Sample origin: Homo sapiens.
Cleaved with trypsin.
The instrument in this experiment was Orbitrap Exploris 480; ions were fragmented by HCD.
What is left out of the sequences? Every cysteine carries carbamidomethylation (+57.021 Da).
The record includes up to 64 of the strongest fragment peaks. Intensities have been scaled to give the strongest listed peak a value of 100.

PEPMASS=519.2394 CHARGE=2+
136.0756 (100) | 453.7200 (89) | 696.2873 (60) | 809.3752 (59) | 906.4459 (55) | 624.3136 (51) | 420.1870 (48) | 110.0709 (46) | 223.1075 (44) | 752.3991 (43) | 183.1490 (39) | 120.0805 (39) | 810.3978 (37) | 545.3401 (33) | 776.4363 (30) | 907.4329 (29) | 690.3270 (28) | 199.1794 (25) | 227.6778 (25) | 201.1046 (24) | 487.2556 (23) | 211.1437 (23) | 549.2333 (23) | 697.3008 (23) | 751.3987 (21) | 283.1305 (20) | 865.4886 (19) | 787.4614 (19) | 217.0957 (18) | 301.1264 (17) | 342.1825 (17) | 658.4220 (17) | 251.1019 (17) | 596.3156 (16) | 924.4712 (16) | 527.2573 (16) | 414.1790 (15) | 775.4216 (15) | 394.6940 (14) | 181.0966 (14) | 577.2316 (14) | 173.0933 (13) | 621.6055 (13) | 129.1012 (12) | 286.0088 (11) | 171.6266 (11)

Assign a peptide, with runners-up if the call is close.
MPLFEHYT
Conf.: 99%

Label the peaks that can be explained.
immonium H (110.0709) | immonium F (120.0805) | immonium Y (136.0756) | int(PL-CO) (183.1490) | a2 (201.1046) | int(PL) (211.1437) | y2 (283.1305) | int(HY) (301.1264) | b3 (342.1825) | int(FEH) (414.1790) | y3 (420.1870) | y7^2 (453.7200) | int(PLFE) (487.2556) | int(LFEH) (527.2573) | y4 (549.2333) | int(PLFEH) (624.3136) | y5 (696.2873) | y6 (809.3752) | y7 (906.4459)